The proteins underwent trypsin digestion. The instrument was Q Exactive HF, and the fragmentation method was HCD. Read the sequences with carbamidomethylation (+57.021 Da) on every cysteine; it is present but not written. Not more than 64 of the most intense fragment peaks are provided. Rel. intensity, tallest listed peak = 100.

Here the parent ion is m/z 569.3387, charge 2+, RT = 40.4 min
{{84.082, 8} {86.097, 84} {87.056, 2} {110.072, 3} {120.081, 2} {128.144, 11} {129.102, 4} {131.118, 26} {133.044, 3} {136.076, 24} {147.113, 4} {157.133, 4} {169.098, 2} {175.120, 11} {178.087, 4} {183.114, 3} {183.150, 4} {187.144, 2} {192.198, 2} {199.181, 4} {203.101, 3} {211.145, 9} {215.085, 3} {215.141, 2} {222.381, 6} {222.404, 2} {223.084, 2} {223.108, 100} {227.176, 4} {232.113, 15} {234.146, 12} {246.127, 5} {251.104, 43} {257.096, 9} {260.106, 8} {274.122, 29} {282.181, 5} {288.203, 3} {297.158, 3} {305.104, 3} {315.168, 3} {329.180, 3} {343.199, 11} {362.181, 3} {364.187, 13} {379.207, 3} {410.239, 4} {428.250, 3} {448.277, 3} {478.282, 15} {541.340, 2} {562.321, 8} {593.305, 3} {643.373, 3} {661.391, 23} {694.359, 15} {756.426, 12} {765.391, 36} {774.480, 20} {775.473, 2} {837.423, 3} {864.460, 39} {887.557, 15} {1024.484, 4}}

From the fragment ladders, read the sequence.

The precursor appears at m/z 569.3387 with charge 2+; its neutral mass is 1136.663 Da.

y series | from C-terminus | start H2O + H+ (19.018):
y1 147.113: +128.095 = K
y2 234.146: +87.033 = S
y4 448.277: +214.131 = maybe L/I + T; order not shown
y5 562.321: +114.044 = N
y6 661.391: +99.070 = V
y7 774.480: +113.089 = L/I
y8 887.557: +113.077 = L/I
Remainder from the last y ion to MH+: 250.11 = maybe S + Y; order not shown

b-ion ladder, read starting at the N-terminus, from a single proton (1.007):
b2 251.104: +250.097 = maybe S + Y; order not shown
b3 364.187: +113.083 = L/I

Putting the steps together: <gap 250.097>LLVN<gap 214.131>SK. This is not a full sequence. Any L could be I.

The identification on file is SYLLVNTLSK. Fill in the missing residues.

SY accounts for the 250.097 gap (calc. 250.095).
TL accounts for the 214.131 gap (calc. 214.132).
The whole peptide comes to 1136.644 Da, against 1136.663 measured.

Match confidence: 90%
Fragment matches:
84.08	imm. K-NH3
86.10	imm. L/I
87.06	imm. N
129.10	y1-H2O
136.08	imm. Y
147.11	y1
187.14	internal-TL-CO
199.18	internal-LL-CO
215.14	internal-TL
223.11	a2
227.18	internal-LL
234.15	y2
251.10	b2
297.16	internal-VNT-H2O
315.17	internal-VNT
329.18	internal-NTL
364.19	b3
428.25	internal-LVNT
448.28	y4
562.32	y5
643.37	y6-H2O
661.39	y6
774.48	y7
887.56	y8
Probable second peptide in the scan: ICVATDVFGR (2+), giving y1 175.12, b2 274.12, y3 379.21, y4 478.28, y5 593.31, y7 765.39, y8 864.46, y9 1024.48